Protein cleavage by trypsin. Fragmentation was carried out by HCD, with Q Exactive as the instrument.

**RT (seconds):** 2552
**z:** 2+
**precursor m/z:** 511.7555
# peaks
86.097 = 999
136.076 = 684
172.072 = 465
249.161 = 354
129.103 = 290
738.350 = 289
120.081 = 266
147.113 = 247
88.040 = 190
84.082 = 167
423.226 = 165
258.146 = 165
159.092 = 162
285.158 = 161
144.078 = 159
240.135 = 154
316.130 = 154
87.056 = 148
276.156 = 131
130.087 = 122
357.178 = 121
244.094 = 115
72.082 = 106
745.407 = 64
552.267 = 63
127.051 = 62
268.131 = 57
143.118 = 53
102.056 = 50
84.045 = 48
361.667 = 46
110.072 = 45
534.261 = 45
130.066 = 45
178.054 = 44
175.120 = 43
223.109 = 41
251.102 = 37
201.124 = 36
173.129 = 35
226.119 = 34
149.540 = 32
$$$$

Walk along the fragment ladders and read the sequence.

Given a precursor m/z of 511.7555 and a charge of 2+, the neutral mass equals 1021.496 Da.

y series, read from the C-terminus, beginning at water plus a proton (19.018):
y1 147.113: +128.095 = K
y2 276.156: +129.043 = E
y3 423.226: +147.070 = F
y4 552.267: +129.041 = E
y5 738.350: +186.083 = W
Gap from the last y ion to MH+: 284.15 = a gap (could be Q + R, in either order)

b series read N-terminus first; origin at a proton (1.007):
b2 172.072: +171.065 = a gap (could be G + N, in either order)
b3 285.158: +113.086 = L/I

From these steps alone: <gap 171.065>LWEFEK. L stands for leucine or isoleucine, which have the same mass.

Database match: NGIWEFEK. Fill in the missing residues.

- NG: calculated 171.064, observed 171.065
The peptide's calculated mass is 1021.487 Da.

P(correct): 99%
Peak identities:
ion	m/z
y1	147.11
y2	276.16
y3	423.23
y4	552.27
y5	738.35
b2	172.07
b3	285.16
y1-H2O	129.10
y1-NH3	130.09
y2-H2O	258.15
y4-H2O	534.26
b3-NH3	268.13
a1	87.06
a2	144.08
int. WE	316.13
imm E-H2O	84.05
imm K-NH3	84.08
imm L/I	86.10
imm E	102.06
imm F	120.08
imm W	159.09